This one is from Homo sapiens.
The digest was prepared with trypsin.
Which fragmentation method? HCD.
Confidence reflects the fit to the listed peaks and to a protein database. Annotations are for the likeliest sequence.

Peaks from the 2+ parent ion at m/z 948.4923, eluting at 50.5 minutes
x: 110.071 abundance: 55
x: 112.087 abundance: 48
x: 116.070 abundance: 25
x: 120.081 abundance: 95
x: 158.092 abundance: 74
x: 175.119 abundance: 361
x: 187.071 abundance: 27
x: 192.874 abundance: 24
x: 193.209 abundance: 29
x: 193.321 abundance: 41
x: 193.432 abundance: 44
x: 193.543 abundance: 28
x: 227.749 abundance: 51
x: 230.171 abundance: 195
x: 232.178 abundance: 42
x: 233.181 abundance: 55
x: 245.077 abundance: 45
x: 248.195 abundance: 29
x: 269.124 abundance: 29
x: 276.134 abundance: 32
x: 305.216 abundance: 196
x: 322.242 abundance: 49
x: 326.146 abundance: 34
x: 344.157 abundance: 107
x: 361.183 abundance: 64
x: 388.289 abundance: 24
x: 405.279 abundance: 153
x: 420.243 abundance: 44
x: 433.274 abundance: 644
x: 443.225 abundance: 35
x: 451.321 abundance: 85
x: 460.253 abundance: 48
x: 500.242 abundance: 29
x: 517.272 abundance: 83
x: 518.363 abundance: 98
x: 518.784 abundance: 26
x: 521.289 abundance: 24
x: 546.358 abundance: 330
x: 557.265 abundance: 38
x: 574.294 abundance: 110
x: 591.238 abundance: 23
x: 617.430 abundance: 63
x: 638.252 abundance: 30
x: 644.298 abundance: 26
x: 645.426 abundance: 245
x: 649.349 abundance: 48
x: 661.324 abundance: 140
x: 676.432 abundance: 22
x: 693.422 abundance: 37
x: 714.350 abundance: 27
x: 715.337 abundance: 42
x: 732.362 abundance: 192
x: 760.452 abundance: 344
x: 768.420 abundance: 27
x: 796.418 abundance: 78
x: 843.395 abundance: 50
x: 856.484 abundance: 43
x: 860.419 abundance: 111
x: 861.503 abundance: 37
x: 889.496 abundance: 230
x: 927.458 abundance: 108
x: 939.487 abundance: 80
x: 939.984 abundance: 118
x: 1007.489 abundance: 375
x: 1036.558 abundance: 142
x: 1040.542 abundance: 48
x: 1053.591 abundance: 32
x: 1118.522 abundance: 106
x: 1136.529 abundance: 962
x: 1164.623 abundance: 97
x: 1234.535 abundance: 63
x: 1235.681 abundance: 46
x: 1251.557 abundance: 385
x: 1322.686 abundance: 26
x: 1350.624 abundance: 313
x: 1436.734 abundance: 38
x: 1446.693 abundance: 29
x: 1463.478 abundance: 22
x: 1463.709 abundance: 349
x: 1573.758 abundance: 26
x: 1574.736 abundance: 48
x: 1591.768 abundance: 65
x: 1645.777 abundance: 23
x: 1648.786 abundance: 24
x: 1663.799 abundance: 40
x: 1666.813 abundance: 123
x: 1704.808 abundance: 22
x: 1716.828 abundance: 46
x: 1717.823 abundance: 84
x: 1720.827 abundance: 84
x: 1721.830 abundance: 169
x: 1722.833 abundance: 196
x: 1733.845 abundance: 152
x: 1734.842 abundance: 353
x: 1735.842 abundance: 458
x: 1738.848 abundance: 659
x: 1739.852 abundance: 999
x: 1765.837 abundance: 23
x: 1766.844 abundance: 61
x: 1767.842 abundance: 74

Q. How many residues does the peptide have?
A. Length: 15 residues.

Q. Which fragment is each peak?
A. 175.119 (y1), 361.183 (y3), 460.253 (y4), 517.272 (y5), 574.294 (y6), 661.324 (y7), 732.362 (y8), 860.419 (y9), 1007.489 (y10), 1136.529 (y11), 1251.557 (y12), 1350.624 (y13), 1463.709 (y14), 433.274 (b1), 546.358 (b2), 645.426 (b3), 760.452 (b4), 889.496 (b5), 1036.558 (b6), 1164.623 (b7), 1322.686 (b9), 1436.734 (b11), 158.092 (y1-NH3), 344.157 (y3-NH3), 443.225 (y4-NH3), 500.242 (y5-NH3), 557.265 (y6-NH3), 644.298 (y7-NH3), 714.350 (y8-H2O), 715.337 (y8-NH3), 843.395 (y9-NH3), 1118.522 (y11-H2O), 1234.535 (y12-NH3), 1446.693 (y14-NH3), 405.279 (a1), 518.363 (a2), 617.430 (a3), 861.503 (a5), 939.487 (parent-H2O 2+), 939.984 (parent-NH3 2+), 187.071 (int GE), 245.077 (int DE), 276.134 (int FQ), 112.087 (R-NH3 immonium), 120.081 (F immonium), 305.216 (tag ion)

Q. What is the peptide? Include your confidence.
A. [TMTpro]-QLVDEFQASGGVGER
Probability: 99%
Could also be: none found

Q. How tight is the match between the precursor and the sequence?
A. Since the calculated m/z is 948.4927, the error works out to -0.5 ppm.

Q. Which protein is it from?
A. Carnitine O-acetyltransferase (CRAT, P43155), residues 68 to 82.

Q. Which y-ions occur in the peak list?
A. y1, y3, y4, y5, y6, y7, y8, y9, y10, y11, y12, y13 and y14.